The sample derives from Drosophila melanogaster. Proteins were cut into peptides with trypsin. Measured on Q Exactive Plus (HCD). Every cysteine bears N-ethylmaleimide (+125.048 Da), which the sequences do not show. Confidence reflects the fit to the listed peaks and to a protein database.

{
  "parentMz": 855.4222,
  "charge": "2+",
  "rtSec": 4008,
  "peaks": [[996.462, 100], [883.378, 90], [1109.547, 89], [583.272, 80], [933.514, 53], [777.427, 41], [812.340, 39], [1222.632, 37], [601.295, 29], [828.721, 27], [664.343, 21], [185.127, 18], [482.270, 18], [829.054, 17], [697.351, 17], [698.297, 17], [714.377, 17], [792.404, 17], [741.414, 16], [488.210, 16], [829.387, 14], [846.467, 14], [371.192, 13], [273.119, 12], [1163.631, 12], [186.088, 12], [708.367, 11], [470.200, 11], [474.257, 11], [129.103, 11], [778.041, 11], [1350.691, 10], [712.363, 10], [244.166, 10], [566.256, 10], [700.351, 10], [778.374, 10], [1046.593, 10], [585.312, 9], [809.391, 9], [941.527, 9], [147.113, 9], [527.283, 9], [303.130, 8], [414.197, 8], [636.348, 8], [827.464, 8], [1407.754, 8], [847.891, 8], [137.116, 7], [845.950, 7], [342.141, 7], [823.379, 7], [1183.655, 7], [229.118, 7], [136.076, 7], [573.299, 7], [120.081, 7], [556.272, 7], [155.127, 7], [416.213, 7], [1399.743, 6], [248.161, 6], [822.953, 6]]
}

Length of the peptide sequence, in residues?
16 residues in total.

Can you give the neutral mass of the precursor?
The m/z less the proton mass (1.00728), all multiplied by 2, is 1708.830 Da.

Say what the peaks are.
* 185.127 = y1
* 371.192 = y3
* 583.272 = y5
* 698.297 = y6
* 812.340 = y7
* 883.378 = y8
* 996.462 = y9
* 1109.547 = y10
* 1222.632 = y11
* 1350.691 = y12
* 186.088 = b2
* 273.119 = b3
* 488.210 = b5
* 601.295 = b6
* 714.377 = b7
* 827.464 = b8
* 342.141 = b4-18
* 470.200 = b5-18
* 697.351 = b7-17
* 573.299 = a6
* 303.130 = int. SSQ
* 414.197 = int. LAND
* 416.213 = int. SSQI

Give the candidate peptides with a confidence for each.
{"ANSSQIILANDPDADR(+10)": 0.99}

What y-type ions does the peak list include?
y1, y3, y5, y6, y7, y8, y9, y10, y11 and y12.

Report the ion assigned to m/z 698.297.
m/z 698.297 corresponds to y6, i.e. the last 6 residues (DPDADR), charge 1+.

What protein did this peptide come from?
AT28824p (Pgm2a, Q86NU8), residues 338 to 353.